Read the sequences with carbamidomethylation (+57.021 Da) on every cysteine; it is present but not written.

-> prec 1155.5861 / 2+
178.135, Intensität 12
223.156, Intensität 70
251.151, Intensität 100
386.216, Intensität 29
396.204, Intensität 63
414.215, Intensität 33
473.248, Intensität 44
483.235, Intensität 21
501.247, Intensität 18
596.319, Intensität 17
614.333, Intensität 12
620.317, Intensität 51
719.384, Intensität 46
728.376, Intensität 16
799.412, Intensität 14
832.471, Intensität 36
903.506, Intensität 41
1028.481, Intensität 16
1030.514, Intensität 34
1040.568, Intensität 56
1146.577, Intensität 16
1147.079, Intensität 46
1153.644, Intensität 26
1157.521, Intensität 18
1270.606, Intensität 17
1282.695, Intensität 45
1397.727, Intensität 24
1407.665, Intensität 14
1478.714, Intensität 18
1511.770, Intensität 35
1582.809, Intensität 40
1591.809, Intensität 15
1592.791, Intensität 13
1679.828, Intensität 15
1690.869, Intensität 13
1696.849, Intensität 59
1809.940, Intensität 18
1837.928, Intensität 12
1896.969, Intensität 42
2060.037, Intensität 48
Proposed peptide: HLYSLNANDEIHALVFSPNR [near certain, 99%]
Modifications: none
Formula: C103H156N30O31
Mass error: +1.0 ppm
Share of listed intensity explained: 98%
Bond coverage: 16 of 19
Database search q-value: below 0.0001
Protein's organism: Gibberella zeae
Measured neutral mass: 2309.158 Da
Identified fragments: a2 223.156 | b2 251.151 | y3 386.216 | b3-H2O 396.204 | b3 414.215 | y4 473.248 | b4-H2O 483.235 | b4 501.247 | b5-H2O 596.319 | b5 614.333 | y5 620.317 | y6 719.384 | b6 728.376 | b7 799.412 | y7 832.471 | y8 903.506 | b9 1028.481 | y18++ 1030.514 | y9 1040.568 | prec-H2O++ 1146.577 | prec-NH3++ 1147.079 | y10 1153.644 | b10 1157.521 | b11 1270.606 | y11 1282.695 | y12 1397.727 | b12 1407.665 | b13 1478.714 | y13 1511.770 | y14 1582.809 | b14 1591.809 | y15-NH3 1679.828 | b15 1690.869 | y15 1696.849 | y16 1809.940 | b16 1837.928 | y17 1896.969 | y18 2060.037

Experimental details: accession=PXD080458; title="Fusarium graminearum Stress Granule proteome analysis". Organism of origin: Fusarium graminearum. Experimental condition: extract: stress granule-enriched fraction. Proteins were proteolysed with trypsin. Instrument | Q Exactive.